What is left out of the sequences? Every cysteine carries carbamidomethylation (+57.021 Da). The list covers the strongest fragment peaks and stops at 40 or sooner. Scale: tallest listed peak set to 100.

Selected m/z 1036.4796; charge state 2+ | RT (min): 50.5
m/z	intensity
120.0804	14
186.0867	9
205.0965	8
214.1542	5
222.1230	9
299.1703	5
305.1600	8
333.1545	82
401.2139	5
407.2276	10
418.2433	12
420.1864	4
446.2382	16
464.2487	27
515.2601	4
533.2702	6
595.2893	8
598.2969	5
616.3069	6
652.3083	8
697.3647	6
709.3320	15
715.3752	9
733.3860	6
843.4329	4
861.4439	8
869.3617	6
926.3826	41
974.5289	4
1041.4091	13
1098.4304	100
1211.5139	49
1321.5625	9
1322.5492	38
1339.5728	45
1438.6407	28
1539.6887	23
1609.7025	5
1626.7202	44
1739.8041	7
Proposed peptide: FGQISTVQIGDGCGGMGPYK (0.99)
Formula: C89H138N24O29S2; Mass error: -2.7 ppm; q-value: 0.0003; Neutral mass: 2070.945 Da; Residues whose order the peaks leave open: F1-G2, P18-K20
Assigned peaks: 407.2276 (y3), 464.2487 (y4), 595.2893 (y5), 652.3083 (y6), 709.3320 (y7), 869.3617 (y8), 926.3826 (y9), 1041.4091 (y10), 1098.4304 (y11), 1211.5139 (y12), 1339.5728 (y13), 1438.6407 (y14), 1539.6887 (y15), 1626.7202 (y16), 1739.8041 (y17), 205.0965 (b2), 333.1545 (b3), 446.2382 (b4), 533.2702 (b5), 733.3860 (b7), 861.4439 (b8), 974.5289 (b9), 1321.5625 (y13-H2O), 1322.5492 (y13-NH3), 1609.7025 (y16-NH3), 515.2601 (b5-H2O), 616.3069 (b6-H2O), 715.3752 (b7-H2O), 843.4329 (b8-H2O), 305.1600 (a3), 418.2433 (a4), 186.0867 (internal GQ), 299.1703 (internal GQI), 120.0804 (Imm-F)

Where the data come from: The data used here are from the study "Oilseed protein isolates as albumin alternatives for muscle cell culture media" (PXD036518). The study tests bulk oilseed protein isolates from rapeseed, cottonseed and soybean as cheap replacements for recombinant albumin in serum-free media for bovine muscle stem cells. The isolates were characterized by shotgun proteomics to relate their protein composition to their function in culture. Sample conditions: organism: Brassica napus; material: rapeseed protein isolate; extract: alkaline extraction, acid precipitation, soluble at pH 7.2, ultrafiltration 3 kDa. Proteins were cut into peptides with trypsin. MS/MS on Orbitrap Exploris 480, fragmentation by HCD.